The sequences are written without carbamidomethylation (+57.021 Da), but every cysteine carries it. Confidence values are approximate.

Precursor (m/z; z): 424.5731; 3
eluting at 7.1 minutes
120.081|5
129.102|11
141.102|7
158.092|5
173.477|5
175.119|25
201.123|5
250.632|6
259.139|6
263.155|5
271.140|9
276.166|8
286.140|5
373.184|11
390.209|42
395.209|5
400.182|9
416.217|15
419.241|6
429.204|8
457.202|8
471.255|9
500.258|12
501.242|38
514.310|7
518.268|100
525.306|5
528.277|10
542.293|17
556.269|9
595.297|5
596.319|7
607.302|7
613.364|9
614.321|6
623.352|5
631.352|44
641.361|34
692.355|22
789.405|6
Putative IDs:
- LK(+114.04)DAVIQNTR, 0.99
Mods: a diglycine remnant of ubiquitin on K2 | Precursor error: -1.5 ppm | Organism: Mus musculus | Measured neutral mass: 1270.697 Da
Peak identities: 175.119 [y1+], 276.166 [y2+], 390.209 [y3+], 518.268 [y4+], 631.352 [y5+], 471.255 [b3+], 542.293 [b4+], 641.361 [b5+], 158.092 [y1-NH3+], 259.139 [y2-NH3+], 373.184 [y3-NH3+], 500.258 [y4-H2O+], 501.242 [y4-NH3+], 250.632 [y4-H2O++], 614.321 [y5-NH3+], 623.352 [b5-H2O+], 613.364 [a5+], 286.140 [DAV internal], 528.277 [K(+114.04)DAV internal]

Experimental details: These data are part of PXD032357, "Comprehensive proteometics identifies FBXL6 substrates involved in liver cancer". Material from Mus musculus was analysed. Protease used: trypsin. Acquired on Orbitrap Fusion with HCD.